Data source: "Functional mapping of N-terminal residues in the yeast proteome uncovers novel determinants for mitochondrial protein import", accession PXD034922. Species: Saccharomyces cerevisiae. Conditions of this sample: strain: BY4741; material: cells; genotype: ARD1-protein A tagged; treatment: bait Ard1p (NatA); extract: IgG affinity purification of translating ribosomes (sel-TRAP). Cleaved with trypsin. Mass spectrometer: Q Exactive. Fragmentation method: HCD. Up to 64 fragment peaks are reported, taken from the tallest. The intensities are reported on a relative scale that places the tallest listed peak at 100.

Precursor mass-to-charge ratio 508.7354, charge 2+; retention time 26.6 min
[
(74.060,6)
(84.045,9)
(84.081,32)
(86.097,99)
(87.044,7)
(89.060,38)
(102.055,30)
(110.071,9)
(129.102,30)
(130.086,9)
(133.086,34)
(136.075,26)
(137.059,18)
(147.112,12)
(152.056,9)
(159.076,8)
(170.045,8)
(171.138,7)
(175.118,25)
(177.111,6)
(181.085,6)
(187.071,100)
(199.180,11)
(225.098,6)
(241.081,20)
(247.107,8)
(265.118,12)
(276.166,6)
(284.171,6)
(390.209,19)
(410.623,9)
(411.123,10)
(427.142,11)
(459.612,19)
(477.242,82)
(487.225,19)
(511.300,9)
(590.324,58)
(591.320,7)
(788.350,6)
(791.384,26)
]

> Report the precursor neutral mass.
1015.456 Da; that is (m/z − 1.00728) times 2.

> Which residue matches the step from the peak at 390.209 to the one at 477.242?
It works out to 87.033, which fits serine (S) (residue mass 87.032).

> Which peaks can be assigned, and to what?
Imm-T = 74.06, a1 = 84.05, Imm-L/I = 86.10, Imm-E = 102.06, y1 = 175.12, b2 = 241.08, y2 = 276.17, y3 = 390.21, b4 = 427.14, y4 = 477.24, y5 = 590.32

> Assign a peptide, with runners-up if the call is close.
[Gln->pyro-Glu]-QEGELSNTR
Probability: 0.99

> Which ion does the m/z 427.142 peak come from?
Peak m/z 427.142 -> b4: the first 4 residues (QEGE), charge 1+.